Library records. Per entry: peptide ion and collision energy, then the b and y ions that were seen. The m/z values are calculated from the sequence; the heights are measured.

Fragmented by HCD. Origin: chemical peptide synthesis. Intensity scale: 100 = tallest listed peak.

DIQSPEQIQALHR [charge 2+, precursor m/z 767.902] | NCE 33
#1 175.119 = 16 = y1
#2 229.118 = 21 = b2
#3 312.178 = 15 = y2
#4 357.177 = 22 = b3
#5 425.262 = 8 = y3
#6 433.254 = 2 = y7++
#7 444.209 = 8 = b4
#8 496.299 = 13 = y4
#9 497.775 = 1 = y8++
#10 546.301 = 23 = y9++
#11 589.817 = 13 = y10++
#12 624.358 = 25 = y5
#13 653.847 = 2 = y11++
#14 670.304 = 1 = b6
#15 710.389 = 1 = y12++
#16 737.442 = 19 = y6
#17 865.500 = 17 = y7
#18 994.543 = 13 = y8
#19 1091.596 = 100 = y9
#20 1178.628 = 57 = y10
#21 1306.686 = 9 = y11

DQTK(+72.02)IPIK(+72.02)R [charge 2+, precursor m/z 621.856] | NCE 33
#1 175.119 = 22 = y1
#2 244.093 = 19 = b2
#3 345.140 = 5 = b3
#4 375.235 = 3 = y2
#5 488.319 = 3 = y3
#6 545.257 = 4 = b4
#7 585.372 = 100 = y4
#8 698.456 = 36 = y5
#9 898.572 = 18 = y6
#10 999.620 = 25 = y7

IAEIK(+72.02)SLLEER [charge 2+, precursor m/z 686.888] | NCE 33
#1 175.119 = 36 = y1
#2 185.128 = 51 = b2
#3 304.162 = 21 = y2
#4 314.171 = 50 = b3
#5 427.255 = 4 = b4
#6 433.204 = 16 = y3
#7 473.764 = 5 = y7++
#8 530.306 = 5 = y8++
#9 546.288 = 23 = y4
#10 627.371 = 4 = b5
#11 630.346 = 4 = y10++
#12 659.372 = 22 = y5
#13 746.404 = 100 = y6
#14 946.520 = 87 = y7
#15 1059.604 = 43 = y8
#16 1188.647 = 37 = y9
#17 1259.684 = 20 = y10

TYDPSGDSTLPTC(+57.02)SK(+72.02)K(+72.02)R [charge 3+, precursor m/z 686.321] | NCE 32
#1 175.119 = 100 = y1
#2 265.118 = 77 = b2
#3 375.235 = 30 = y2
#4 380.145 = 48 = b3
#5 411.711 = 9 = y5++
#6 564.230 = 16 = b5
#7 575.351 = 25 = y3
#8 621.251 = 12 = b6
#9 662.383 = 90 = y4
#10 718.856 = 2 = y11++
#11 736.278 = 16 = b7
#12 823.310 = 9 = b8
#13 841.864 = 3 = b15++
#14 923.461 = 8 = y6
#15 924.358 = 42 = b9
#16 1037.442 = 23 = b10
#17 1134.495 = 1 = b11

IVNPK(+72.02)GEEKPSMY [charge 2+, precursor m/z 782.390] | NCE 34
#1 182.081 = 13 = y1
#2 213.160 = 74 = b2
#3 313.122 = 15 = y2
#4 327.203 = 28 = b3
#5 400.154 = 4 = y3
#6 424.255 = 2 = b4
#7 497.206 = 48 = y4
#8 570.766 = 5 = y9++
#9 619.292 = 100 = y10++
#10 625.301 = 21 = y5
#11 676.314 = 8 = y11++
#12 754.344 = 16 = y6
#13 810.436 = 2 = b7
#14 883.387 = 7 = y7
#15 940.408 = 66 = y8
#16 1140.524 = 22 = y9
#17 1237.577 = 80 = y10
#18 1351.620 = 19 = y11

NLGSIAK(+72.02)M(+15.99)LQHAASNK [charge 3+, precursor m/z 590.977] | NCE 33
#1 147.113 = 26 = y1
#2 228.134 = 100 = b2
#3 261.156 = 27 = y2
#4 285.156 = 16 = b3
#5 314.164 = 5 = y6++
#6 348.188 = 41 = y3
#7 372.188 = 9 = b4
#8 419.225 = 31 = y4
#9 490.262 = 36 = y5
#10 508.253 = 10 = y9++
#11 608.311 = 42 = y10++
#12 627.321 = 54 = y6
#13 643.830 = 72 = y11++
#14 700.372 = 22 = y12++
#15 743.888 = 13 = y13++
#16 755.379 = 27 = y7
#17 772.398 = 90 = y14++
#18 828.941 = 4 = y15++
#19 868.464 = 45 = y8
#20 1015.499 = 43 = y9
#21 1215.615 = 21 = y10
#22 1286.652 = 22 = y11

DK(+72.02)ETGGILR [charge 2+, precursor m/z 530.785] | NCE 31
#1 175.119 = 23 = y1
#2 288.203 = 9 = y2
#3 316.150 = 38 = b2
#4 373.214 = 3 = y7++
#5 387.187 = 1 = b7++
#6 401.287 = 1 = y3
#7 443.729 = 1 = b8++
#8 445.193 = 15 = b3
#9 458.309 = 4 = y4
#10 473.272 = 4 = y8++
#11 515.330 = 25 = y5
#12 546.241 = 2 = b4
#13 603.262 = 1 = b5
#14 616.378 = 61 = y6
#15 660.284 = 1 = b6
#16 745.420 = 100 = y7
#17 773.368 = 1 = b7
#18 886.452 = 1 = b8